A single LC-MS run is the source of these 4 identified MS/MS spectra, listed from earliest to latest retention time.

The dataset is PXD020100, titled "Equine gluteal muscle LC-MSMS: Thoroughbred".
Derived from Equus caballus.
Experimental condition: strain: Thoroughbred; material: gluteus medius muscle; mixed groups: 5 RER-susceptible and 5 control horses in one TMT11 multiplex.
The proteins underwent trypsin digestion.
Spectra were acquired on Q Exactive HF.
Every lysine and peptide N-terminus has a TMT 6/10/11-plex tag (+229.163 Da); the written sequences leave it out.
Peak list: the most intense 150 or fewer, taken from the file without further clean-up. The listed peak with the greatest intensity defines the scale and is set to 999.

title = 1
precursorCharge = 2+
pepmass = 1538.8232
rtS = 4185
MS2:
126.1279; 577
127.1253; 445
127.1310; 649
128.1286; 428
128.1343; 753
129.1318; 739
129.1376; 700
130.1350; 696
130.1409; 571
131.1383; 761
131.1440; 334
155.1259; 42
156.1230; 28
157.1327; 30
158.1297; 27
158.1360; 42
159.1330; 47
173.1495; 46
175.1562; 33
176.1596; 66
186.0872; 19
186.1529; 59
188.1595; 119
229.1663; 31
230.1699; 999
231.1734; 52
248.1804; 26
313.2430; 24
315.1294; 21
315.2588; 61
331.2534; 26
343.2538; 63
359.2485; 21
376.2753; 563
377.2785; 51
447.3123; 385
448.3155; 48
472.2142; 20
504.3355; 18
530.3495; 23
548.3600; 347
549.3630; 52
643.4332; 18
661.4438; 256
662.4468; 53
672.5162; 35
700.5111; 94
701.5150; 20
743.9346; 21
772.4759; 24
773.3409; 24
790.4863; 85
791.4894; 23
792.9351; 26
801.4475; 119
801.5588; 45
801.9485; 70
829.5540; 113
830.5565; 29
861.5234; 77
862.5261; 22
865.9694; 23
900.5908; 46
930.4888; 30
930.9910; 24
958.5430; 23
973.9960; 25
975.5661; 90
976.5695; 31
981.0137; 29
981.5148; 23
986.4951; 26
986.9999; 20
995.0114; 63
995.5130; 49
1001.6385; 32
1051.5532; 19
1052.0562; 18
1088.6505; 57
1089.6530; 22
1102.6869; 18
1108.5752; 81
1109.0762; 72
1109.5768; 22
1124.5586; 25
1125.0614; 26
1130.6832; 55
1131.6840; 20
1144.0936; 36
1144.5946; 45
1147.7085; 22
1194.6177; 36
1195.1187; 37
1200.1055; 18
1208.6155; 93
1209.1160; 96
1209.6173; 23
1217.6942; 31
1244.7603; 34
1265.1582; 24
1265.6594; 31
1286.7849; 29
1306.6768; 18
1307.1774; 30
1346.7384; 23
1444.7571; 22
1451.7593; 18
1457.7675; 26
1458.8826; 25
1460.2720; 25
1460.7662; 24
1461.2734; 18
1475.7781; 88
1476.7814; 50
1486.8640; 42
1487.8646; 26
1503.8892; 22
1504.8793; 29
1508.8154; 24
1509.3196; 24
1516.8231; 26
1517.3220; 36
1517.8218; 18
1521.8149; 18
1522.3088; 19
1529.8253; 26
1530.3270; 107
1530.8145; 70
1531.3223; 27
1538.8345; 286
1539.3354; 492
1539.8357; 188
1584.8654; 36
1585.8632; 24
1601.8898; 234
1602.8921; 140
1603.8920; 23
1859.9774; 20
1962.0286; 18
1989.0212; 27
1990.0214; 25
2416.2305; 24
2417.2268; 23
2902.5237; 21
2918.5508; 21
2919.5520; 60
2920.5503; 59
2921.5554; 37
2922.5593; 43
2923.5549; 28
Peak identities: y1 +K = 376.2753; y2 +A = 447.3123; y3 +T = 548.3600; y4 +L = 661.4438; y5 +E = 790.4863; y6 +A = 861.5234; y7 +N = 975.5661; y8 +I = 1088.6505; y9 +E = 1217.6942; y10 +E = 1346.7384; y11 +E = 1475.7781; y15++ = 973.9960; y18++ +ATE = 1124.5586; b1 +I = 343.2538; b2 +K = 700.5111; b3 +E = 829.5540; b4 +A = 900.5908; b5 +T = 1001.6385; b6 +E = 1130.6832; b7 +R = 1286.7849; b9 +AE = 1486.8640; b10 +D = 1601.8898; b10++ = 801.4475; b11++ +E = 865.9694; b12 +E = 1859.9774; b12++ = 930.4888; b13 +E = 1989.0212; b13++ = 995.0114; b14++ +I = 1051.5532; b15++ +N = 1108.5752; b16++ +A = 1144.0936; b17 +E = 2416.2305; b17++ = 1208.6155; b18++ +L = 1265.1582; y1-NH3 = 359.2485; y3-H2O = 530.3495; y4-H2O = 643.4332; y5-H2O = 772.4759; y7-NH3 = 958.5430; y11-H2O = 1457.7675; b10-NH3 = 1584.8654; b10-NH3++ = 792.9351; b13-NH3++ = 986.4951; b17-NH3++ = 1200.1055; b19-H2O++ = 1306.6768; a1 = 315.2588; a2 = 672.5162; a3 = 801.5588; a6 = 1102.6869; precursor-H2O++ = 1529.8253; precursor-NH3++ = 1530.3270; precursor++ = 1538.8345; int NA = 186.0872; int NAE = 315.1294; int RAED = 472.2142; tag ion = 230.1699; reporter ion = 126.1279; reporter ion = 127.1253; reporter ion = 127.1310; reporter ion = 128.1286; reporter ion = 128.1343; reporter ion = 129.1318; reporter ion = 129.1376; reporter ion = 130.1350; reporter ion = 130.1409; reporter ion = 131.1383; reporter ion = 131.1440; tag ion 13C = 231.1734; y1 13C = 377.2785; y2 13C = 448.3155; y3 13C = 549.3630; y4 13C = 662.4468; b2 13C = 701.5150; y5 13C = 791.4894; b10++ 13C = 801.9485; b3 13C = 830.5565; y6 13C = 862.5261; b12++ 13C = 930.9910; y7 13C = 976.5695; b13-NH3++ 13C = 986.9999; b13++ 13C = 995.5130; b14++ 13C = 1052.0562; y8 13C = 1089.6530; b15++ 13C = 1109.0762; b15++ 13C2 = 1109.5768; y18++ 13C = 1125.0614; b6 13C = 1131.6840; b16++ 13C = 1144.5946; b17++ 13C = 1209.1160; b17++ 13C2 = 1209.6173; b18++ 13C = 1265.6594; b19-H2O++ 13C = 1307.1774; y11 13C = 1476.7814; b9 13C = 1487.8646; precursor++ 13C = 1539.3354; precursor++ 13C2 = 1539.8357; b10-NH3 13C = 1585.8632; b10 13C = 1602.8921; b10 13C2 = 1603.8920; b13 13C = 1990.0214; b17 13C = 2417.2268
ID: IKEATERAEDEEEINAELTAK
How sure: confident, 99%
Alternatives: none in contention

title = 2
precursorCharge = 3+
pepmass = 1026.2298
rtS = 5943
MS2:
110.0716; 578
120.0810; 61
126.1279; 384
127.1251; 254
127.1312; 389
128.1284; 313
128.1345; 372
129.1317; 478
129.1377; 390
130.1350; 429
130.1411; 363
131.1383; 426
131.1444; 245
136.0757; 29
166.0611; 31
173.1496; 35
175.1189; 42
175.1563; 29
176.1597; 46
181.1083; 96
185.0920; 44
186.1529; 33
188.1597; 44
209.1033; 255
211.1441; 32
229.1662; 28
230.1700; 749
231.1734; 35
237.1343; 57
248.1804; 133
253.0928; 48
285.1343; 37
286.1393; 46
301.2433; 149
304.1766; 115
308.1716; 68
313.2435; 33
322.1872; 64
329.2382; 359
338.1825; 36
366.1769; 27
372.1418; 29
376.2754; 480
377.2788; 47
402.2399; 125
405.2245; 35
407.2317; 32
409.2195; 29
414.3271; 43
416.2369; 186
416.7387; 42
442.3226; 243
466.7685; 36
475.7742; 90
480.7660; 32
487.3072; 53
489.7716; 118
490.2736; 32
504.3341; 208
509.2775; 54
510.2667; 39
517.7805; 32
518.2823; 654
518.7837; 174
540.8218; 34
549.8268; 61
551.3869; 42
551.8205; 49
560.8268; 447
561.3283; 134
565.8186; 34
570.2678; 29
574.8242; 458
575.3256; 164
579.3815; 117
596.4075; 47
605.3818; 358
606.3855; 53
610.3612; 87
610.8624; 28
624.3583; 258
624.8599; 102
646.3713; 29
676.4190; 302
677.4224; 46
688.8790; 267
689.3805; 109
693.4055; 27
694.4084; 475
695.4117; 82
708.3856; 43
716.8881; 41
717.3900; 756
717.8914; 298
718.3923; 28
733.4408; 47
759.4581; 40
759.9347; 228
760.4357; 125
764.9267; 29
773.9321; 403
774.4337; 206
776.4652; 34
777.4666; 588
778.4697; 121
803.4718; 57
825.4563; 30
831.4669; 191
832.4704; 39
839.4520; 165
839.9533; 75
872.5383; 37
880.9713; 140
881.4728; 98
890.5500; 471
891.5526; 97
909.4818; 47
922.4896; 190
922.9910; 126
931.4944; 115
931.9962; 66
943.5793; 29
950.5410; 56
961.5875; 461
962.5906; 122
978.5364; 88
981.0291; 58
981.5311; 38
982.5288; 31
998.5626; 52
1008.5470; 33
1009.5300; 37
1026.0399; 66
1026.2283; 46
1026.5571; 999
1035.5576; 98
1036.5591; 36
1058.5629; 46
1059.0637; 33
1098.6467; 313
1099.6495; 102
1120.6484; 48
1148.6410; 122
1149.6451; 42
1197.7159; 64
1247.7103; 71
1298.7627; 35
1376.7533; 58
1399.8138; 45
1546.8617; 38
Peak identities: y1 +K = 376.2754; y2 +Q = 504.3341; y3 +T = 605.3818; y4 +A = 676.4190; y5 +T = 777.4666; y6 +I = 890.5500; y7 +A = 961.5875; y8 +H = 1098.6467; y8++ = 549.8268; y9 +V = 1197.7159; y10 +T = 1298.7627; y11 +T = 1399.8138; b1 +V = 329.2382; b2 +I = 442.3226; b3 +H = 579.3815; b4 +D = 694.4084; b5 +H = 831.4669; b5++ = 416.2369; b6 +F = 978.5364; b6++ = 489.7716; b7 +G = 1035.5576; b7++ = 518.2823; b8 +I = 1148.6410; b8++ = 574.8242; b9 +V = 1247.7103; b9++ = 624.3583; b10 +E = 1376.7533; b10++ = 688.8790; b11++ +G = 717.3900; b12 +L = 1546.8617; b12++ = 773.9321; b13++ +M = 839.4520; b17++ = 1058.5629; y2-NH3 = 487.3072; y5-H2O = 759.4581; y6-H2O = 872.5383; y7-H2O = 943.5793; y8-H2O++ = 540.8218; b5-H2O++ = 407.2317; b6-H2O++ = 480.7660; b7-H2O++ = 509.2775; b8-H2O++ = 565.8186; b11-H2O++ = 708.3856; b12-H2O++ = 764.9267; b14-H2O++ = 880.9713; b15-H2O++ = 931.4944; b16-H2O++ = 981.0291; a1 = 301.2433; a2 = 414.3271; a3 = 551.3869; a5 = 803.4718; a6 = 950.5410; a8 = 1120.6484; int HA-CO = 181.1083; int HA = 209.1033; int VH = 237.1343; int HD = 253.0928; int HF = 285.1343; int VEG = 286.1393; int VHA = 308.1716; int HAI = 322.1872; int TVH = 338.1825; int IHD = 366.1769; int TVHA = 409.2195; immonium H = 110.0716; immonium F = 120.0810; tag ion = 230.1700; reporter ion = 126.1279; reporter ion = 127.1251; reporter ion = 127.1312; reporter ion = 128.1284; reporter ion = 128.1345; reporter ion = 129.1317; reporter ion = 129.1377; reporter ion = 130.1350; reporter ion = 130.1411; reporter ion = 131.1383; reporter ion = 131.1444; tag ion 13C = 231.1734; y1 13C = 377.2788; b5++ 13C = 416.7387; b6++ 13C = 490.2736; b7++ 13C = 518.7837; b8++ 13C = 575.3256; y3 13C = 606.3855; b9++ 13C = 624.8599; y4 13C = 677.4224; b10++ 13C = 689.3805; b4 13C = 695.4117; b11++ 13C = 717.8914; b11++ 13C2 = 718.3923; b12++ 13C = 774.4337; y5 13C = 778.4697; b5 13C = 832.4704; b13++ 13C = 839.9533; b14-H2O++ 13C = 881.4728; y6 13C = 891.5526; b15-H2O++ 13C = 931.9962; y7 13C = 962.5906; b16-H2O++ 13C = 981.5311; b7 13C = 1036.5591; b17++ 13C = 1059.0637; y8 13C = 1099.6495; b8 13C = 1149.6451
ID: VIHDHFGIVEGLMTTVHAITATQK
How sure: confident, 99%
Alternatives: none in contention

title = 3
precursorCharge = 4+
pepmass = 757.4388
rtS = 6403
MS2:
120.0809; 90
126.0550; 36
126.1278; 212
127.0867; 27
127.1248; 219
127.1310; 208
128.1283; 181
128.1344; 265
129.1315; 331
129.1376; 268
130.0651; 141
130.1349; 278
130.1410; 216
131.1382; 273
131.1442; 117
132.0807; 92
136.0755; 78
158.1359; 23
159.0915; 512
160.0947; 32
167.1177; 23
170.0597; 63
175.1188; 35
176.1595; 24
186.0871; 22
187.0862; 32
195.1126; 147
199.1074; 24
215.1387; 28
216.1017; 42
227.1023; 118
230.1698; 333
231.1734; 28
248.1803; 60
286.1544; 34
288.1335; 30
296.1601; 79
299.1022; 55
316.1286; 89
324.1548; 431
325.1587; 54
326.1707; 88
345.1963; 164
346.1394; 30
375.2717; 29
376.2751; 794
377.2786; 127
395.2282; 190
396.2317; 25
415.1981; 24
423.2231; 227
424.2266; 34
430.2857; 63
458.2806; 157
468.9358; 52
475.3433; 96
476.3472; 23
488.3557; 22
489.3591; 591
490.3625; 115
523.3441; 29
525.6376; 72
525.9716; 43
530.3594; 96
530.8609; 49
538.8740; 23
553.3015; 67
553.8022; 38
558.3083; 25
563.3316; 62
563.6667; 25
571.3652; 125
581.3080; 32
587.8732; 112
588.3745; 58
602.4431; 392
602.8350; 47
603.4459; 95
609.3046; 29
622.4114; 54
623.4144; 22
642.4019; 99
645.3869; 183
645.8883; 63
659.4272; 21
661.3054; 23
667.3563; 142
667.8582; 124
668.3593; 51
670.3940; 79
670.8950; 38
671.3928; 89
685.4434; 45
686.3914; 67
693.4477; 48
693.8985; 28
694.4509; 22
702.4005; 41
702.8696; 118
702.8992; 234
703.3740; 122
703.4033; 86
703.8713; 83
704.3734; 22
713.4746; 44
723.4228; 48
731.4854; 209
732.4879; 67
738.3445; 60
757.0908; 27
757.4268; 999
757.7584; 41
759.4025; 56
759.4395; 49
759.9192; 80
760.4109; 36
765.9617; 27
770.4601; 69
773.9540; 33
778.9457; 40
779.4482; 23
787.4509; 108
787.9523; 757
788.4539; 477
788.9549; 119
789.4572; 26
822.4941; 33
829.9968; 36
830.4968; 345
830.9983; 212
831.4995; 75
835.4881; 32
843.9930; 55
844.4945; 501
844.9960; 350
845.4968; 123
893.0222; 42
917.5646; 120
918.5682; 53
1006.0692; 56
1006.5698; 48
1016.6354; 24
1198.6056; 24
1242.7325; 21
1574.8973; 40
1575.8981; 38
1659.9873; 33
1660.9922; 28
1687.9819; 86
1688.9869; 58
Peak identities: y1 +K = 376.2751; y2 +L = 489.3591; y3 +L = 602.4431; y4 +E = 731.4854; y5 +W = 917.5646; y6 +V = 1016.6354; y8 +PE = 1242.7325; y9++ +P = 670.3940; b3++ +KKD = 530.3594; b4++ +D = 587.8732; b5++ +D = 645.3869; b6++ +D = 702.8992; b6+++ = 468.9358; b7++ +L = 759.4395; b8 +G = 1574.8973; b8++ = 787.9523; b8+++ = 525.6376; b9 +I = 1687.9819; b9++ = 844.4945; b9+++ = 563.3316; b10++ +P = 893.0222; b12++ +PE = 1006.0692; y4-H2O = 713.4746; b6-H2O++ = 693.8985; b8-H2O++ = 778.9457; b9-H2O++ = 835.4881; a9 = 1659.9873; int PP-CO = 167.1177; int PP = 195.1126; int PE-CO = 199.1074; int PE = 227.1023; int VW = 286.1544; int WE-CO = 288.1335; int WE = 316.1286; int PPE = 324.1548; int PEV = 326.1707; int EVW = 415.1981; int PPEV = 423.2231; int PPEVW = 609.3046; int PPEVWE = 738.3445; immonium W = 159.0915; tag ion = 230.1698; reporter ion = 126.1278; reporter ion = 127.1248; reporter ion = 127.1310; reporter ion = 128.1283; reporter ion = 128.1344; reporter ion = 129.1315; reporter ion = 129.1376; reporter ion = 130.1349; reporter ion = 130.1410; reporter ion = 131.1382; reporter ion = 131.1442; immonium W 13C = 160.0947; tag ion 13C = 231.1734; int PPE 13C = 325.1587; y1 13C = 377.2786; int PPEV 13C = 424.2266; y2 13C = 490.3625; b8+++ 13C = 525.9716; b3++ 13C = 530.8609; b9+++ 13C = 563.6667; b4++ 13C = 588.3745; y3 13C = 603.4459; b5++ 13C = 645.8883; y9++ 13C = 670.8950; b6++ 13C = 703.4033; y4 13C = 732.4879; b8-H2O++ 13C = 779.4482; b8++ 13C = 788.4539; b8++ 13C2 = 788.9549; b8++ 13C3 = 789.4572; b9++ 13C = 844.9960; b9++ 13C2 = 845.4968; y5 13C = 918.5682; b12++ 13C = 1006.5698; b8 13C = 1575.8981; a9 13C = 1660.9922; b9 13C = 1688.9869
ID: KKDDDDLGIPPEVWELLK
How sure: confident, 99%
Alternatives: none in contention

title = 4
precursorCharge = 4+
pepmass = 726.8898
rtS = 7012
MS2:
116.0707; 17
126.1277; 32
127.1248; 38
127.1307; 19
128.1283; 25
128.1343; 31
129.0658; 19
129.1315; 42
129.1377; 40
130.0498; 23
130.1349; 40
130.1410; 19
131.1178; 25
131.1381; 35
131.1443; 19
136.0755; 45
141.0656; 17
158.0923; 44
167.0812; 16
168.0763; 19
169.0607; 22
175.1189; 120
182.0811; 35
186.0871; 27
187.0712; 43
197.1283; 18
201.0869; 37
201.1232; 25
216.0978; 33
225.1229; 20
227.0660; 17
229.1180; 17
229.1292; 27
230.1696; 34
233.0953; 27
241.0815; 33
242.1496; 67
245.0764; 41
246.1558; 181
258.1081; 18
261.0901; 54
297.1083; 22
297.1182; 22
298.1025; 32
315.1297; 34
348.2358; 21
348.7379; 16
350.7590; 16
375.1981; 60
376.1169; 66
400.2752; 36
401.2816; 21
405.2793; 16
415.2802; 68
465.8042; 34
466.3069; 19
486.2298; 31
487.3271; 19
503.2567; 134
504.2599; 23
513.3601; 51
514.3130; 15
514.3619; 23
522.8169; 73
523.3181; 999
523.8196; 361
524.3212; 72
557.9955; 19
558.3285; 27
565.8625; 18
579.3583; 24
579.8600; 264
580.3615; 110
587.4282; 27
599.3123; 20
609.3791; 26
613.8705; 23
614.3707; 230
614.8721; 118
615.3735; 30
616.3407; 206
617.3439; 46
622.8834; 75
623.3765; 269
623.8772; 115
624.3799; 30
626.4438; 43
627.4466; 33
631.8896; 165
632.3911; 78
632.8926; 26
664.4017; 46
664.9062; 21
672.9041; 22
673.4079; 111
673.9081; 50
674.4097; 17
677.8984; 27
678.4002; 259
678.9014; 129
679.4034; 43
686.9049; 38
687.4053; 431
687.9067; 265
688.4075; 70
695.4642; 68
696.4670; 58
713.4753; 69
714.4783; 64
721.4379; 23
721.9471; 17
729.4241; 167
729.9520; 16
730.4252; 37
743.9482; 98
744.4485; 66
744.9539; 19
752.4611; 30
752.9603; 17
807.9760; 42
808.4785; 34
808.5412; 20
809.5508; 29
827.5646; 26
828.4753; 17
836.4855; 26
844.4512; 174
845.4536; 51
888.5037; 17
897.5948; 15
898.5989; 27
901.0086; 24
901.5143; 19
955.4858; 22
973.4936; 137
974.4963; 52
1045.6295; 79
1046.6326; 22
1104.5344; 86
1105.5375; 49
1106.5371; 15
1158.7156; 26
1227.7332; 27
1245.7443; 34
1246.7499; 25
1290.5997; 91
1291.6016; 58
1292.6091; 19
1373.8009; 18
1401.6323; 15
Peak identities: y1 +R = 175.1189; y2 +A = 246.1558; y3 +E = 375.1981; y4 +Q = 503.2567; y5 +L = 616.3407; y6 +I = 729.4241; y7 +D = 844.4512; y8 +E = 973.4936; y9 +M = 1104.5344; y11 +GE = 1290.5997; b1 +K = 587.4282; b2++ +L = 350.7590; b3++ +E = 415.2802; b4++ +T = 465.8042; b5 +D = 1045.6295; b5++ = 523.3181; b6 +I = 1158.7156; b6++ = 579.8600; b7 +S = 1245.7443; b7++ = 623.3765; b8 +Q = 1373.8009; b8++ = 687.4053; b9++ +L = 743.9482; b10++ +Q = 807.9760; b11++ +G = 836.4855; b12++ +E = 901.0086; y1-NH3 = 158.0923; y2-NH3 = 229.1292; y4-NH3 = 486.2298; y5-NH3 = 599.3123; y8-H2O = 955.4858; y12-NH3 = 1401.6323; b5-H2O++ = 514.3130; b7-H2O = 1227.7332; b7-H2O++ = 614.3707; b8-H2O++ = 678.4002; int GE-H2O = 169.0607; int QG = 186.0871; int GE = 187.0712; int EA = 201.0869; int IS = 201.1232; int SQ = 216.0978; int ED-H2O = 227.0660; int DI = 229.1180; int EM-CO = 233.0953; int QL = 242.1496; int ED = 245.0764; int QE = 258.1081; int EM = 261.0901; int QGE-H2O = 297.1182; int QGE = 315.1297; int MED = 376.1169; tag ion = 230.1696; reporter ion = 126.1277; reporter ion = 127.1248; reporter ion = 127.1307; reporter ion = 128.1283; reporter ion = 128.1343; reporter ion = 129.1315; reporter ion = 129.1377; reporter ion = 130.1349; reporter ion = 130.1410; reporter ion = 131.1381; reporter ion = 131.1443; b4++ 13C = 466.3069; y4 13C = 504.2599; b5++ 13C = 523.8196; b5++ 13C2 = 524.3212; b6++ 13C = 580.3615; b7-H2O++ 13C = 614.8721; b7-H2O++ 13C2 = 615.3735; y5 13C = 617.3439; b7++ 13C = 623.8772; b7++ 13C2 = 624.3799; b8-H2O++ 13C = 678.9014; b8-H2O++ 13C2 = 679.4034; b8++ 13C = 687.9067; b8++ 13C2 = 688.4075; y6 13C = 730.4252; b9++ 13C = 744.4485; b9++ 13C2 = 744.9539; b10++ 13C = 808.4785; y7 13C = 845.4536; b12++ 13C = 901.5143; y8 13C = 974.4963; b5 13C = 1046.6326; y9 13C = 1105.5375; y9 13C2 = 1106.5371; b7 13C = 1246.7499; y11 13C = 1291.6016; y11 13C2 = 1292.6091
ID: KLETDISQLQGEMEDILQEAR
How sure: confident, 99%
Alternatives: none in contention
Probably co-isolated: AVLLSLAEEDY (2+, m/z 726.39): y1 = 182.0811; y2 = 297.1083; b2 = 400.2752; b3 = 513.3601; b4 = 626.4438; b5 = 713.4753; b7 = 897.5948